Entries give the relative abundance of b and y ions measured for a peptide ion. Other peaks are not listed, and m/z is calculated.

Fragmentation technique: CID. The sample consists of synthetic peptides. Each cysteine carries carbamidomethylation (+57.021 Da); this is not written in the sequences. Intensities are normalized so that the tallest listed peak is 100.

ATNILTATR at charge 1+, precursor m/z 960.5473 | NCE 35
1) 276.1666|11 y2+
2) 287.1350|21 b3+
3) 347.2037|31 y3+
4) 400.2191|100 b4+
5) 448.2514|63 y4+
6) 513.3031|92 b5+
7) 561.3355|77 y5+
8) 614.3508|60 b6+
9) 674.4196|95 y6+
10) 685.3879|72 b7+
11) 786.4356|39 b8+
12) 788.4625|64 y7+
13) 889.5101|20 y8+

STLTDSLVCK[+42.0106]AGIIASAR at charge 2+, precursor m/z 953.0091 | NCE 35
1) 333.1881|15 y3+
2) 403.2187|2 b4+
3) 404.2252|38 y4+
4) 464.7823|1 y9++
5) 517.3093|70 y5+
6) 518.2457|10 b5+
7) 544.7977|1 y10++
8) 574.2868|1 b10++
9) 594.3319|1 y11++
10) 605.2777|3 b6+
11) 630.3933|14 y6+
12) 638.3161|2 b12++
13) 650.8739|2 y12++
14) 687.4148|76 y7+
15) 694.8582|3 b13++
16) 718.3618|10 b7+
17) 751.4001|3 b14++
18) 758.4519|47 y8+
19) 786.9187|2 b15++
20) 802.4272|8 y15++
21) 817.4302|25 b8+
22) 830.4348|3 b16++
23) 858.9693|8 y16++
24) 909.4931|15 y17++
25) 928.5574|31 y9+
26) 977.4608|5 b9+
27) 1088.5881|100 y10+
28) 1147.5664|15 b10+
29) 1187.6565|54 y11+
30) 1218.6035|27 b11+
31) 1275.6249|11 b12+
32) 1300.7406|10 y12+
33) 1387.7726|17 y13+
34) 1388.7090|45 b13+
35) 1501.7931|36 b14+
36) 1502.7996|19 y14+
37) 1572.8302|20 b15+
38) 1659.8622|9 b16+
39) 1730.8993|5 b17+

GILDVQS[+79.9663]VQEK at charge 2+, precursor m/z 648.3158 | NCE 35
1) 276.1554|7 y2+
2) 284.1969|17 b3+
3) 399.2238|14 b4+
4) 404.2140|37 y3+
5) 449.2075|6 y7++
6) 498.2922|35 b5+
7) 503.2824|9 y4+
8) 506.7210|3 y8++
9) 563.2630|100 y9++
10) 619.8051|35 y10++
11) 626.3508|44 b6+
12) 670.2808|47 y5+
13) 793.3492|4 b7+
14) 798.3394|21 y6+
15) 892.4176|8 b8+
16) 897.4077|22 y7+
17) 1012.4347|50 y8+
18) 1020.4761|7 b9+
19) 1125.5188|10 y9+
20) 1149.5188|8 b10+

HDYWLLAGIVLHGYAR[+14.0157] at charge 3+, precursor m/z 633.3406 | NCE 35
1) 189.1346|7 y1+
2) 208.5819|1 b3++
3) 212.1212|2 y3++
4) 253.0931|19 b2+
5) 260.1717|3 y2+
6) 301.6215|1 b4++
7) 309.1613|26 y5++
8) 358.1635|2 b5++
9) 365.7034|13 y6++
10) 414.7056|5 b6++
11) 415.2376|22 y7++
12) 416.1565|8 b3+
13) 423.2350|9 y3+
14) 450.2242|6 b7++
15) 471.7796|12 y8++
16) 478.7349|15 b8++
17) 480.2565|66 y4+
18) 500.2903|14 y9++
19) 535.2769|14 b9++
20) 535.8089|32 y10++
21) 584.8111|34 b10++
22) 592.3510|26 y11++
23) 602.2358|30 b4+
24) 617.3154|78 y5+
25) 641.3531|4 b11++
26) 648.8929|7 y12++
27) 709.8826|29 b12++
28) 715.3198|24 b5+
29) 730.3995|39 y6+
30) 738.3933|11 b13++
31) 741.9326|39 y13++
32) 819.9250|9 b14++
33) 823.4643|100 y14++
34) 828.4039|25 b6+
35) 829.4679|55 y7+
36) 855.4435|12 b15++
37) 880.9778|75 y15++
38) 899.4410|11 b7+
39) 942.5519|4 y8+
40) 956.4625|33 b8+
41) 999.5734|28 y9+
42) 1069.5465|21 b9+
43) 1070.6106|20 y10+
44) 1168.6150|11 b10+
45) 1183.6946|3 y11+
46) 1281.6990|7 b11+